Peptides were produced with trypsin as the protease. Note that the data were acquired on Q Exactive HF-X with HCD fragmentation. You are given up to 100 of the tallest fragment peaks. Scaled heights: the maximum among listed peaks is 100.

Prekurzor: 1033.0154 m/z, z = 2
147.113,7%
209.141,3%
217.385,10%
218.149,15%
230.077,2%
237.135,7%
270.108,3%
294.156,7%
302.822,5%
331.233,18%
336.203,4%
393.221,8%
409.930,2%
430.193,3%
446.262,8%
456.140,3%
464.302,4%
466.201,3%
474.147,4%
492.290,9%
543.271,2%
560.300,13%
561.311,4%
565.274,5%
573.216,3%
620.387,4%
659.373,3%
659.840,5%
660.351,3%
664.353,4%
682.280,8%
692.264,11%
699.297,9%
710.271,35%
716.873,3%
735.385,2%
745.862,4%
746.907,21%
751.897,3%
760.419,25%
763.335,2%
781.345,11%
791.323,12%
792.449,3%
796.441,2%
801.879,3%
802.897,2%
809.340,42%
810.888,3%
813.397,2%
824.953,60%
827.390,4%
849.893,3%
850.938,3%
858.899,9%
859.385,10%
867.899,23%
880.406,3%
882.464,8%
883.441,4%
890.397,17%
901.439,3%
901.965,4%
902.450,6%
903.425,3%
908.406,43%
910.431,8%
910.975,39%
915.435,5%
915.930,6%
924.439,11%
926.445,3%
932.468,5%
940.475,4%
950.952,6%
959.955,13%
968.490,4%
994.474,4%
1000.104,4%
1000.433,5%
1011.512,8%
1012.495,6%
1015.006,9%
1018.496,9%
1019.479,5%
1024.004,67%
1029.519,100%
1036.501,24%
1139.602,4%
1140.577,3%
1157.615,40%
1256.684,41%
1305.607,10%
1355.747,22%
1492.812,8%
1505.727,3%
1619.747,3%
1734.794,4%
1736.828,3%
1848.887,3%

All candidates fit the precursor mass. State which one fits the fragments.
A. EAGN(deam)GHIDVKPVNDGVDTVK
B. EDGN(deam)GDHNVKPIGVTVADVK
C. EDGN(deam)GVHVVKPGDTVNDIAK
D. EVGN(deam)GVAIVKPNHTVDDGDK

Answer: C
Match counts for b and y ions: 4 for A, 9 for B, 32 for C and 5 for D.

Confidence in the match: 99%
Fragment assignments: 147.113 y1 | 209.141 VH-CO internal | 218.149 y2 | 230.077 ND internal | 237.135 VH internal | 270.108 PGD internal | 294.156 GVH internal | 331.233 y3 | 336.203 VHV internal | 393.221 GVHV internal | 430.193 DTVN internal | 446.262 y4 | 456.140 b5-H2O | 474.147 b5 | 543.271 y5-NH3 | 560.300 y5 | 573.216 b6 | 659.373 y6 | 682.280 a7 | 692.264 b7-H2O | 710.271 b7 | 746.907 y14 2+ | 760.419 y7 | 781.345 a8 | 791.323 b8-H2O | 796.441 y15 2+ | 801.879 b16-NH3 2+ | 809.340 b8 | 824.953 y16 2+ | 858.899 b17-H2O 2+ | 859.385 b17-NH3 2+ | 867.899 b17 2+ | 882.464 y17 2+ | 890.397 b9-H2O | 901.965 y18-H2O 2+ | 908.406 b9 | 910.975 y18 2+ | 915.435 y9-NH3 | 915.930 b18-NH3 2+ | 924.439 b18 2+ | 932.468 y9 | 950.952 b19-H2O 2+ | 959.955 b19 2+ | 968.490 y19 2+ | 1011.512 y10-H2O | 1012.495 y10-NH3 | 1018.496 b10-H2O | 1019.479 b10-NH3 | 1024.004 precursor-H2O 2+ | 1029.519 y10 | 1036.501 b10 | 1139.602 y11-H2O | 1140.577 y11-NH3 | 1157.615 y11 | 1256.684 y12 | 1305.607 b13 | 1355.747 y13 | 1492.812 y14 | 1505.727 b15 | 1619.747 b16 | 1734.794 b17